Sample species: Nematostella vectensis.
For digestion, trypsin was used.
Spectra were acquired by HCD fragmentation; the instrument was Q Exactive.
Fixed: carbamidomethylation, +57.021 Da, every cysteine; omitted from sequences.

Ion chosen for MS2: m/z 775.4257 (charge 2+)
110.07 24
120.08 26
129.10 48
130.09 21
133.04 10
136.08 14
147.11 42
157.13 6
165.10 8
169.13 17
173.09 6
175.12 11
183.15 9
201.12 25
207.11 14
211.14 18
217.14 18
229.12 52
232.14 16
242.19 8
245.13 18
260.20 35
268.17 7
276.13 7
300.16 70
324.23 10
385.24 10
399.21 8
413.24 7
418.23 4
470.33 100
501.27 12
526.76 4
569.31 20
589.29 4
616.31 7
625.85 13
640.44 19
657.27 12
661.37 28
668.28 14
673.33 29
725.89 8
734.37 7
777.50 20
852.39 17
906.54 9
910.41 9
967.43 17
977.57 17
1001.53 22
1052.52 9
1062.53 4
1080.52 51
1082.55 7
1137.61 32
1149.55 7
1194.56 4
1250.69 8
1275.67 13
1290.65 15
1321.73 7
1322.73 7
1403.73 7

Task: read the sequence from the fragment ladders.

Charge 2+ and m/z 775.4257 put the neutral mass of the precursor at 1548.837 Da.

In the y series, reading runs from the C-terminus and begins at water plus a proton (19.018):
y1 147.11: +128.09 = K
y2 260.20: +113.09 = L/I
y4 470.33: +210.13 = a gap (could be L/I + P, in either order)
y6 640.44: +170.11 = a gap (could be A + V, or G + L/I, in either order)
y7 777.50: +137.06 = H
y8 906.54: +129.04 = E
y9 977.57: +71.03 = A
y10 1137.61: +160.04 = C(+57.02)
y11 1250.69: +113.08 = L/I
y12 1321.73: +71.04 = A
Interval from the last y ion to the full peptide (MH+): 228.11 = a gap (could be D + L/I, or E + V, in either order)

The b ladder begins at 1.007 (a proton) and is read from the N-terminus:
b2 229.12: +228.11 = a gap (could be D + L/I, or E + V, or M + P, in either order)
b3 300.16: +71.04 = A
b4 413.24: +113.08 = L/I
b 910.41: +497.17 = a stretch that the mass alone does not identify
b 967.43: +57.02 = G
b 1080.52: +113.09 = L/I
b 1290.65: +210.13 = a gap (could be L/I + P, in either order)
b 1403.73: +113.08 = L/I
The gap from the last b ion to the whole peptide (MH+, less water) is 128.10, which corresponds to K

From these steps alone: [gap 228.11]ALCAEHGL[gap 210.13]LK. L is written for L/I.

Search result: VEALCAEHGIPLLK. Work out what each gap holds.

Gap 228.11 -> VE (228.111)
Gap 210.13 -> PL (210.137)
The peptide's calculated mass is 1548.833 Da.

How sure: 0.99
Fragment matches: y1 at 147.11 | y2 at 260.20 | y4 at 470.33 | y6 at 640.44 | y7 at 777.50 | y8 at 906.54 | y9 at 977.57 | y10 at 1137.61 | y10²⁺ at 569.31 | y11 at 1250.69 | y11²⁺ at 625.85 | y12 at 1321.73 | y12²⁺ at 661.37 | y13²⁺ at 725.89 | b2 at 229.12 | b3 at 300.16 | b4 at 413.24 | b8 at 910.41 | b9 at 967.43 | b10 at 1080.52 | b11²⁺ at 589.29 | b12 at 1290.65 | b13 at 1403.73 | y1-H2O at 129.10 | y1-NH3 at 130.09 | y2-H2O at 242.19 | a2 at 201.12 | a4 at 385.24 | a10 at 1052.52 | internal IP-CO at 183.15 | internal IP at 211.14 | internal GIP at 268.17 | internal IPL at 324.23 | H immonium at 110.07 | C(cam) immonium at 133.04 | y12 iso1 at 1322.73